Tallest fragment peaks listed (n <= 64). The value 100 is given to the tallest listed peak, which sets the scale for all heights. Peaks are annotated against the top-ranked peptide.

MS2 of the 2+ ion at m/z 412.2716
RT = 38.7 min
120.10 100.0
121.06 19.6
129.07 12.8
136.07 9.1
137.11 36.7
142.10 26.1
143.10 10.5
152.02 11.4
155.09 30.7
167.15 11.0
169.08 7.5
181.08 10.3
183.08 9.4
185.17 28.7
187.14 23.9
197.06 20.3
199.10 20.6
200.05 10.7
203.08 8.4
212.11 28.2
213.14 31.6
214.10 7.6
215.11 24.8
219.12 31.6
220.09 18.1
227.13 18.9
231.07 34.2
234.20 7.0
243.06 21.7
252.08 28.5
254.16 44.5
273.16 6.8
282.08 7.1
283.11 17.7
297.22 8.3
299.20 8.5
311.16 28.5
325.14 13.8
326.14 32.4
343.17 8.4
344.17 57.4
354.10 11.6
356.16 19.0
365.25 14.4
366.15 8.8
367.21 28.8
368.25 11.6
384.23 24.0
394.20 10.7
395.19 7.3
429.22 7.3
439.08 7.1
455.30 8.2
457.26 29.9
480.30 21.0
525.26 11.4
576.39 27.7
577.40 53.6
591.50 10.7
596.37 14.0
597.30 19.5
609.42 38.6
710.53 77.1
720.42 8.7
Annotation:
155.09 → y1 +K[Label:13C(6)15N(2)]
254.16 → y2 +V
367.21 → y3 +L
480.30 → y4 +L
609.42 → y5 +E
710.53 → y6 +T
215.11 → b2 +LT
344.17 → b3 +E
457.26 → b4 +L
137.11 → y1-18
197.06 → b2-18
326.14 → b3-18
439.08 → b4-18
187.14 → a2
429.22 → a4
Ranked matches:
  LTELLVK[Label:13C(6)15N(2)] | 99%
Chemical formula: C32[13C]6H70N6[15N]2O11; Error: -2.4 ppm; Intensity explained: 35%; Bonds covered: 6 of 6; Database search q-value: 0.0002; Protein: Sphingosine-1-phosphate lyase 1 (SGPL1, O95470); Position in protein: 156-162; Species: Homo sapiens; Precursor neutral mass: 822.529 Da; Stretches of unproven order: none

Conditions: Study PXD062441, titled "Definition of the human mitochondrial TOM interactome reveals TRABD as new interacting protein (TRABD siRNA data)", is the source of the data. Derived from Homo sapiens. The sample: strain: HEK293 Flp-In T-REx; material: whole cell lysate; medium: SILAC DMEM high glucose with 10% dialyzed FBS; time: 72 h after siRNA transfection; silac mix: TRABD siRNA versus non-targeting siRNA. enzyme=trypsin. Spectra were recorded on Orbitrap Ascend using HCD fragmentation. Fragment masses are of low resolution, good to about 0.5 m/z.